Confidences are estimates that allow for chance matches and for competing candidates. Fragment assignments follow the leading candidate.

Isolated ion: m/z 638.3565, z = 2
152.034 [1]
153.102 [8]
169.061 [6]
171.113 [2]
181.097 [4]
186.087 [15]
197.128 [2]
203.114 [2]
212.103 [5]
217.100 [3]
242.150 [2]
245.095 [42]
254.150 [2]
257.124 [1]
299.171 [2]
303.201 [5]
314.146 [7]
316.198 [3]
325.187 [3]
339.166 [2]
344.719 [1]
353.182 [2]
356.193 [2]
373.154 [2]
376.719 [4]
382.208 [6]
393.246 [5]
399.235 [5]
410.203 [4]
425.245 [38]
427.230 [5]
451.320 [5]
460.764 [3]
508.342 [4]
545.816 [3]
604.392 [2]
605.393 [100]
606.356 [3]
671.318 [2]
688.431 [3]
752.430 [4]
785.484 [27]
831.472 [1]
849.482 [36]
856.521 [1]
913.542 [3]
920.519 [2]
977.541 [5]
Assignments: 605.393 y3, 245.095 internal PM(ox), 425.245 y5++, 849.482 y5, 785.484 y5-CH4SO, 186.087 b2, 169.061 b2-NH3, 451.320 y1, 399.235 a5, 977.541 y7, 393.246 y5-CH4SO++, 427.230 b5, 508.342 y2, 410.203 b5-NH3, 752.430 y4, 606.356 prec-CH4SO++, 460.764 y6++, 217.100 internal PM(ox)-CO, 913.542 y7-CH4SO, 688.431 y4-CH4SO, 545.816 y8++, 299.171 b3, 356.193 b4, 171.113 internal IG, 242.150 internal QI, 671.318 b7, 373.154 internal GAPM(ox), 339.166 b4-NH3, 920.519 y6, 856.521 y6-CH4SO
ID: GQIGAPM(ox)PGK(tmtpro) - secure
PTMs: oxidation on M7 and a TMTpro tag on K10 | Formula: C49[13C]7H95N13[15N]2O16S | Theoretical neutral mass: 1274.6977 Da | Share of listed intensity explained: 85% | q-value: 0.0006 | Neutral mass: 1274.698 Da | Residues whose order the peaks leave open: G1-Q2

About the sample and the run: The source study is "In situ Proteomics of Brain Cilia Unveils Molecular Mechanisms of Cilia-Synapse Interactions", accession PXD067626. The sample was taken from Mus musculus. Sample conditions: extract: streptavidin-enriched biotinylated proteins; fraction: fraction 4. The sample was digested using trypsin. Frag. method: HCD.